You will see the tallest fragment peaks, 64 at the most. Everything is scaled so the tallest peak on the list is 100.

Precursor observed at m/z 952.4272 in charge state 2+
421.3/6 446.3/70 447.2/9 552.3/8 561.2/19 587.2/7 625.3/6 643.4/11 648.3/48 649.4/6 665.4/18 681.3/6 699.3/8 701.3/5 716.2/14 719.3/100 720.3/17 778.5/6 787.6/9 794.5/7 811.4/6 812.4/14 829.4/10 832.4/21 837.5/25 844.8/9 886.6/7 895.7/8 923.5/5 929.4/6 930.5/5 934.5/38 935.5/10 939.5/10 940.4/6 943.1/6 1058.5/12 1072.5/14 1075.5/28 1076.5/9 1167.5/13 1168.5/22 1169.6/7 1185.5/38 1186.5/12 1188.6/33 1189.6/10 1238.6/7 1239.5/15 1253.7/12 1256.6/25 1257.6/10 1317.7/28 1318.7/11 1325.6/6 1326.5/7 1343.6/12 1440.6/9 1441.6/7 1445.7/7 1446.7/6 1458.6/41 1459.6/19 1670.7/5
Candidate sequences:
1) NTDQQELQDIASDPDSK: almost certain, 99%
PTMs: none
Calculated monoisotopic mass: 1902.8443 Da
Precursor error: -2.3 ppm
Share of listed intensity explained: 79%
Backbone bonds with an ion: 11 of 16
Neutral mass: 1902.840 Da
Stretches of unproven order: T2-D3, Q8-D9, P14-K17
Assignments:
421.3/6 [none] 446.3/70 [y4] 447.2/9 [y4 M+1] 552.3/8 [none] 561.2/19 [y5] 587.2/7 [b5] 625.3/6 [none] 643.4/11 [none] 648.3/48 [y6] 649.4/6 [y6 M+1] 665.4/18 [none] 681.3/6 [none] 699.3/8 [b6-NH3] 701.3/5 [y7-H2O] 716.2/14 [b6] 719.3/100 [y7] 720.3/17 [y7 M+1] 778.5/6 [none] 787.6/9 [y14^2] 794.5/7 [none] 811.4/6 [b7-H2O] 812.4/14 [b7-NH3] 829.4/10 [b7] 832.4/21 [y8] 837.5/25 [none] 844.8/9 [none] 886.6/7 [none] 895.7/8 [y16^2] 923.5/5 [none] 929.4/6 [none] 930.5/5 [none] 934.5/38 [none] 935.5/10 [none] 939.5/10 [b8-H2O] 940.4/6 [none] 943.1/6 [none] 1058.5/12 [y10-NH3] 1072.5/14 [b9] 1075.5/28 [y10] 1076.5/9 [y10 M+1] 1167.5/13 [b10-H2O] 1168.5/22 [b10-NH3] 1169.6/7 [b10-NH3 M+1] 1185.5/38 [b10] 1186.5/12 [b10 M+1] 1188.6/33 [y11] 1189.6/10 [y11 M+1] 1238.6/7 [b11-H2O] 1239.5/15 [b11-NH3] 1253.7/12 [none] 1256.6/25 [b11] 1257.6/10 [b11 M+1] 1317.7/28 [y12] 1318.7/11 [y12 M+1] 1325.6/6 [b12-H2O] 1326.5/7 [b12-NH3] 1343.6/12 [b12] 1440.6/9 [b13-H2O] 1441.6/7 [none] 1445.7/7 [y13] 1446.7/6 [y13 M+1] 1458.6/41 [b13] 1459.6/19 [b13 M+1] 1670.7/5 [none]

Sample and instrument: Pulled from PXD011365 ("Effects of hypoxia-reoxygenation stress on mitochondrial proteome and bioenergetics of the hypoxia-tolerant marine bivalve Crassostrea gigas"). Sample species: Magallana gigas. The sample: material: gill mitochondria; extract: phosphoprotein-enriched mitochondrial proteins. Digestion enzyme: trypsin. The fragments were produced by CID. MS2 resolution: low (0.5 m/z tolerance).